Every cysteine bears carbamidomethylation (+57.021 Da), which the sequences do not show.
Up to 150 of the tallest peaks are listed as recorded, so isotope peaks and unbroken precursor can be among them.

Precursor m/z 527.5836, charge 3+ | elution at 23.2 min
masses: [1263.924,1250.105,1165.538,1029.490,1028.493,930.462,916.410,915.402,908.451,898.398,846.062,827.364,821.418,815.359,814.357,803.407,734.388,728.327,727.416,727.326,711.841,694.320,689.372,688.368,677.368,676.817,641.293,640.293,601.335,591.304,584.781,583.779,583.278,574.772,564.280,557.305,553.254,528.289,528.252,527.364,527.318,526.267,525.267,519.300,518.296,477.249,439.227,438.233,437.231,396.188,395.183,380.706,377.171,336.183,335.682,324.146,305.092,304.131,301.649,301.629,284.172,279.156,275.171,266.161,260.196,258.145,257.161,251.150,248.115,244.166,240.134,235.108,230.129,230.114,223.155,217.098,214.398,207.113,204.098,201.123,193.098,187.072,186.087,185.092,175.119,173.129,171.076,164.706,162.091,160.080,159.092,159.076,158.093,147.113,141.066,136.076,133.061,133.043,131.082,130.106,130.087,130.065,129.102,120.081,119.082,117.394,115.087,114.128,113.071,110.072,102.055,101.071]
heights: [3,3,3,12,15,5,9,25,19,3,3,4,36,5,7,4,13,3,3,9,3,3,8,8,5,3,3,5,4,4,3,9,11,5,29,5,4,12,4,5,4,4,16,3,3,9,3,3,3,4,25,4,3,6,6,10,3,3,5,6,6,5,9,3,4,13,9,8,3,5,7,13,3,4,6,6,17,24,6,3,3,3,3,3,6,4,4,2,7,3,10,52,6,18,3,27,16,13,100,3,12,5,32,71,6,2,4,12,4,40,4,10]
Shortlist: {"SAAWHLTSSDSYQK": "very strong"}
PTMs: none
Calculated mass: 1579.7267 Da
Precursor mass error: +1.4 ppm
Matched intensity: 49%
Annotation: 101.071 -> immonium Q, 110.072 -> immonium H, 129.102 -> y1-H2O+, 130.087 -> y1-NH3+, 130.106 -> y1-H2O+ 13C, 131.082 -> a2+, 136.076 -> immonium Y, 141.066 -> b2-H2O+, 147.113 -> y1+, 159.076 -> b2+, 159.092 -> immonium W, 160.080 -> b2+ 13C, 230.114 -> b3+, 257.161 -> y2-H2O+, 258.145 -> y2-NH3+, 275.171 -> y2+, 395.183 -> internal AWH, 396.188 -> internal AWH 13C, 437.231 -> internal WHL, 438.233 -> y3+, 439.227 -> internal HLTS, 525.267 -> y4+, 526.267 -> y4+ 13C, 553.254 -> b5+, 583.278 -> y10++, 583.779 -> y10++ 13C, 640.293 -> y5+, 641.293 -> y5+ 13C, 711.841 -> y12++, 727.326 -> y6+, 728.327 -> y6+ 13C, 814.357 -> y7+, 815.359 -> y7+ 13C, 915.402 -> y8+, 916.410 -> y8+ 13C, 1028.493 -> y9+, 1029.490 -> y9+ 13C, 1165.538 -> y10+
Probable second peptide in the scan: FSSGISGCIK (2+, m/z 528.26): 235.108 -> b2+, 260.196 -> y2+, 477.249 -> y4+, 564.280 -> y5+, 677.368 -> y6+, 734.388 -> y7+, 821.418 -> y8+, 908.451 -> y9+

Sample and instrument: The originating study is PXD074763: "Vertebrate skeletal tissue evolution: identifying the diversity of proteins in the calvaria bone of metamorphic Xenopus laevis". Taxonomy: Xenopus laevis. Conditions of this sample: material: calvaria bone (frontoparietal); time: stage NF60 (metamorphic tadpole). Proteins were digested with trypsin. Acquired on Q Exactive HF-X with HCD.